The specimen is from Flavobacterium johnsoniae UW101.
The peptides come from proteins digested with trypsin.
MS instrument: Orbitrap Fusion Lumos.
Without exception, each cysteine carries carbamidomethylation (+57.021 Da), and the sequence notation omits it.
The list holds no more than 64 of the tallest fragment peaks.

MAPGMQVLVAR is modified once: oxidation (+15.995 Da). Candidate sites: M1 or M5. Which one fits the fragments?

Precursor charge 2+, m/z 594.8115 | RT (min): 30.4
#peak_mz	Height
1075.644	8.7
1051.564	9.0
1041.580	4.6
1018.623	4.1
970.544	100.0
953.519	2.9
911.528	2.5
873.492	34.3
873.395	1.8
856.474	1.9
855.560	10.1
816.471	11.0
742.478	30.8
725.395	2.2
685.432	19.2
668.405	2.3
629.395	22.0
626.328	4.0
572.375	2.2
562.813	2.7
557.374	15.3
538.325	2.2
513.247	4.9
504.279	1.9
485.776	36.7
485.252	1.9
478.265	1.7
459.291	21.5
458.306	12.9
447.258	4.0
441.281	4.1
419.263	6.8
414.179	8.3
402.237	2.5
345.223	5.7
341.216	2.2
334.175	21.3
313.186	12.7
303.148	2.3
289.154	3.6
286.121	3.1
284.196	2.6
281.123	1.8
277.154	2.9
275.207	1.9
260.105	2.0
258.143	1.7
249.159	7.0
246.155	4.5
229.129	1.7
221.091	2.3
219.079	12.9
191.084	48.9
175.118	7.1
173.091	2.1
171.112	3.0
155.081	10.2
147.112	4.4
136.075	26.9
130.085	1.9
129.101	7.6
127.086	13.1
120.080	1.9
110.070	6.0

The evidence from y9++ at 485.776, y8 at 873.492 and y9 at 970.544 fits M1 and not M5. Site: M1. Peptide: M(ox)APGMQVLVAR.

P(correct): 99%
Interpreted peaks:
175.118 y1
246.155 y2
345.223 y3
458.306 y4
557.374 y5
685.432 y6
816.471 y7
873.492 y8
970.544 y9
485.776 y9++
1041.580 y10
219.079 b2
229.129 y2-NH3
441.281 y4-NH3
668.405 y6-NH3
856.474 y8-NH3
953.519 y9-NH3
155.081 b2-CH4SO
191.084 a2
562.813 p-CH4SO++
260.105 int. MQ
284.196 int. LVA
286.121 int. PGM
341.216 int. QVL
414.179 int. PGMQ
513.247 int. PGMQV
626.328 int. PGMQVL
Further peaks fit a co-eluting peptide: IGYILGLPSKK/2 at m/z 594.87, with y1 147.112, b2 171.112, y2 275.207, b3 334.175, b4 447.258, y4 459.291, y5 572.375, y6 629.395, y7 742.478, y8 855.560, y9 1018.623, y10 1075.644